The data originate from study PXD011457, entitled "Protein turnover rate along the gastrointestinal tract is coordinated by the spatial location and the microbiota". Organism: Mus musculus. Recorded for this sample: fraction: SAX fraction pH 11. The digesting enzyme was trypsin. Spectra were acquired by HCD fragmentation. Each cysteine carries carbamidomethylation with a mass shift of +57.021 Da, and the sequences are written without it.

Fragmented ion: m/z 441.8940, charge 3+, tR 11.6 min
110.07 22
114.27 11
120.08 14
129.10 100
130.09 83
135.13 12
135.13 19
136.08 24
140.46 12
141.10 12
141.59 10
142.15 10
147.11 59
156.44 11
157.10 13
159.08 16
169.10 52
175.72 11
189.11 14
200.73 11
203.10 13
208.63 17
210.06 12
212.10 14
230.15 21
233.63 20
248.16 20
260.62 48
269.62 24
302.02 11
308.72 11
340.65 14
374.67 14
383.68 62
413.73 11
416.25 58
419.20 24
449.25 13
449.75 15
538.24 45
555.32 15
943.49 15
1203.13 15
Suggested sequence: ERHDLDAAPATK - 0.99
PTMs: none
Calculated mass: 1322.6579 Da
Explained intensity: 66%
Neutral mass: 1322.660 Da
Assigned peaks:
147.11,y_1
248.16,y_2
416.25,y_4
208.63,y_4++
538.24,b_4
269.62,b_4++
383.68,b_6++
419.20,b_7++
129.10,y_1-H2O
130.09,y_1-NH3
230.15,y_2-H2O
203.10,b_3-H2O++
260.62,b_4-H2O++
374.67,b_6-H2O++
141.10,int AP-CO
169.10,int AP
110.07,imm. H